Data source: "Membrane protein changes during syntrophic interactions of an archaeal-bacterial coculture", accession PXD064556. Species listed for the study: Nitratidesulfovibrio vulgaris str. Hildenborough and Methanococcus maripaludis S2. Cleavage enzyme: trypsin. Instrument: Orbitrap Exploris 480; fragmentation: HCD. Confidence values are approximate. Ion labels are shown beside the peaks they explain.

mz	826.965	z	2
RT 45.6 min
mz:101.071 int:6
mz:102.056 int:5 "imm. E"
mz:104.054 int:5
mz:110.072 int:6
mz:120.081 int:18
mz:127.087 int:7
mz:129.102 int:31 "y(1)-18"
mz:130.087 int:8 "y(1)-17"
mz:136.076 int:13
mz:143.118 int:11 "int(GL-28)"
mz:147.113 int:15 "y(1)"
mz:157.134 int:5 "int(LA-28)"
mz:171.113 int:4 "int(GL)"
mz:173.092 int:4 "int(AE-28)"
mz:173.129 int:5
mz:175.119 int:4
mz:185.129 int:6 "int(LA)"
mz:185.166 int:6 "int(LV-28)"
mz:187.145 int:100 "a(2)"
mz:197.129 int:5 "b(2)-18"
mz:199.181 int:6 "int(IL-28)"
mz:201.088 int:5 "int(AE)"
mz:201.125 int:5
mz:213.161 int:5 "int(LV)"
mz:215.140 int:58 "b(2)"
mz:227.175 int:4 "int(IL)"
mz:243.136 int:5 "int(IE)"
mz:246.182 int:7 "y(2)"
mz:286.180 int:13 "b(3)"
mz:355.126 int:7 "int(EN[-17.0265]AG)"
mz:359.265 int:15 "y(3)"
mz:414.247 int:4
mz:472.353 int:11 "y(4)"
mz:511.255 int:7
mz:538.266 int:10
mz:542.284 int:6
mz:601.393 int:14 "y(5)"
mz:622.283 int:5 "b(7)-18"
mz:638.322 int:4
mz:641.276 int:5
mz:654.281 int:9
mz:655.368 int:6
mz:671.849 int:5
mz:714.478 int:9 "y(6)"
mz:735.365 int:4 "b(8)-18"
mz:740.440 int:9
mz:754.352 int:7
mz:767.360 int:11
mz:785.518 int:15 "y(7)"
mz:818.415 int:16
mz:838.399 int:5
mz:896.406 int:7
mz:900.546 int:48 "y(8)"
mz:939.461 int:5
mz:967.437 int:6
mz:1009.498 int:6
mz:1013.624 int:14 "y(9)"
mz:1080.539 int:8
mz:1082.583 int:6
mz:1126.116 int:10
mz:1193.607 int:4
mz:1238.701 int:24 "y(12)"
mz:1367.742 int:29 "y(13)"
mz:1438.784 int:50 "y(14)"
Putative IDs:
- TLAEN[-17.0265]AGLDAIEILVK [65%]
- other [35%]
Neutral mass: 1651.915 Da